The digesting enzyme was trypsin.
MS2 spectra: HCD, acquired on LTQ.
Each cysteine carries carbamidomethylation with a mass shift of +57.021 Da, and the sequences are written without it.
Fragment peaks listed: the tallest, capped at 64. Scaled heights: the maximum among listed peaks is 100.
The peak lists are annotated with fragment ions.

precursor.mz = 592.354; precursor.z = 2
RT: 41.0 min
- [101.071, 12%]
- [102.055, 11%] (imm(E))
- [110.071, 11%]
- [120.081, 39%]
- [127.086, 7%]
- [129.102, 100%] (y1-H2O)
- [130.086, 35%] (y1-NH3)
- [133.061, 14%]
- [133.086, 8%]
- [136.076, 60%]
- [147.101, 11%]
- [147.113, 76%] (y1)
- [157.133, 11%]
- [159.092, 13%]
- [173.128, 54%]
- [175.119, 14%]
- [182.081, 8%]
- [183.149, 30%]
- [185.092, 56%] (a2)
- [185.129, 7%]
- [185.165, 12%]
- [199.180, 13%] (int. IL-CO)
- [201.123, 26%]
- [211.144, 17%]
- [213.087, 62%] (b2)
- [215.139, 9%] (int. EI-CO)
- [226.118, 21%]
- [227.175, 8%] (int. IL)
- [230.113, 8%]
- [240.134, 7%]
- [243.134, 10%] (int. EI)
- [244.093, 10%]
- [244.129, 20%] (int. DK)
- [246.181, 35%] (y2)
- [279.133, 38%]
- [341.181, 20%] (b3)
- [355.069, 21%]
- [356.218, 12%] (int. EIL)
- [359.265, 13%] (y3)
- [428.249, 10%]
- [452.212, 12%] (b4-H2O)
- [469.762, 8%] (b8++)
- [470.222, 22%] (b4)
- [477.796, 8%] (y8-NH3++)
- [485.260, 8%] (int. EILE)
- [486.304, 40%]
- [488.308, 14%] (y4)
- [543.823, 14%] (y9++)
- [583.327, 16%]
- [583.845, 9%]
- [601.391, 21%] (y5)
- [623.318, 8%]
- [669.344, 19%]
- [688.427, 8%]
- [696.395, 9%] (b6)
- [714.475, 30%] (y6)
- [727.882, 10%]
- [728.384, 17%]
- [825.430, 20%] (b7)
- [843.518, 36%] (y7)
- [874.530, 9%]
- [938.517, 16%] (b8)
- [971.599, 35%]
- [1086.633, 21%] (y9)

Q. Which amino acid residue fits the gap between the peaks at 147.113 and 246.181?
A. Difference 99.068, in line with valine (V) (residue mass 99.068).

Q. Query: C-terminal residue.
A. The residue is lysine (K).

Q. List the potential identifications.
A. PDKEILEIVK
Probability: 90%

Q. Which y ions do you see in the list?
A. y1, y2, y3, y4, y5, y6, y7 and y9.

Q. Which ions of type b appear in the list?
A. b2, b3, b4, b6, b7 and b8.

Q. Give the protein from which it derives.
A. S-adenosylmethionine synthase 4 (METK4, Q9LUT2), residues 329 to 338.